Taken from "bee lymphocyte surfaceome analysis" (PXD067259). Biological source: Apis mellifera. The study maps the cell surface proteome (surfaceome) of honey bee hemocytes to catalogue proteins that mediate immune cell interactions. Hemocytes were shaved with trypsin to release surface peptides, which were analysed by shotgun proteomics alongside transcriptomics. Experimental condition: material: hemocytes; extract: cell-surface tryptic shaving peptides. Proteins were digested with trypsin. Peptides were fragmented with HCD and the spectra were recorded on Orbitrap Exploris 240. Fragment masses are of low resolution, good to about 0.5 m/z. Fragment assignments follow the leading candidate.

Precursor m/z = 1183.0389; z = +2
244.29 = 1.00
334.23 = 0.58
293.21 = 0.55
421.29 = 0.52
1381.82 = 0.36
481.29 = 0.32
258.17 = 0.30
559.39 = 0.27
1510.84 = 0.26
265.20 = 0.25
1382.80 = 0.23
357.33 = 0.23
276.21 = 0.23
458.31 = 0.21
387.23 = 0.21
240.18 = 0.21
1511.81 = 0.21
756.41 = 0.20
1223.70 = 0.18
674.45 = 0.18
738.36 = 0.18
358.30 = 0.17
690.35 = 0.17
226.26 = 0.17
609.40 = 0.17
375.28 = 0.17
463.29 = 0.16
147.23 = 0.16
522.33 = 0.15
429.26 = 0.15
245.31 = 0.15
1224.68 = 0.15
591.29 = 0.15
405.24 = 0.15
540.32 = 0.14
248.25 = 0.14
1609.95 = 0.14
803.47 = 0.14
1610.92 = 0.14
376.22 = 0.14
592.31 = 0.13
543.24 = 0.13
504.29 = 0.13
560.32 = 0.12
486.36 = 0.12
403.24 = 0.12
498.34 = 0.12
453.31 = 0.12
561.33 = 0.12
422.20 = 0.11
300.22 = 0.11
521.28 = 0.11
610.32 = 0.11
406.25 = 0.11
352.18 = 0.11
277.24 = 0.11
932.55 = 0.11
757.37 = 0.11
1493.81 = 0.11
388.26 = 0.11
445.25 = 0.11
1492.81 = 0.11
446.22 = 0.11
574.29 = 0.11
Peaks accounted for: y1 +K = 147.23, y2 +P = 244.29, y3 +L = 357.33, y4 +T = 458.31, y5 +T = 559.39, y6 +D = 674.45, y7 +E = 803.47, y8 +E = 932.55, y11 +GSF = 1223.70, y13 +GT = 1381.82, y14 +E = 1510.84, y15 +V = 1609.95, b3 +STY = 352.18, b4 +E = 481.29, b5 +Q = 609.40, b6 +F = 756.41, y2-H2O = 226.26, y14-H2O = 1492.81, b3-H2O = 334.23, b4-H2O = 463.29, b5-H2O = 591.29, b6-H2O = 738.36, a4 = 453.31, y5+i = 560.32, b6+i = 757.37, y11+i = 1224.68, y13+i = 1382.80, y14+i = 1511.81, y15+i = 1610.92
First choice: STYEQFVEGTGSFEEDTTLPK
Probability correct: 0.99
Also possible: n/a
Modified residues: none
Matched intensity: 52%
Backbone bonds with an ion: 15 of 20
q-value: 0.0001
From protein: AFG3-like protein 2 (552166, A0A7M7RAK7)
Protein's organism: Apis mellifera
Neutral mass: 2364.063 Da
Residues whose order the peaks leave open: S1-Y3, G9-T10, G11-F13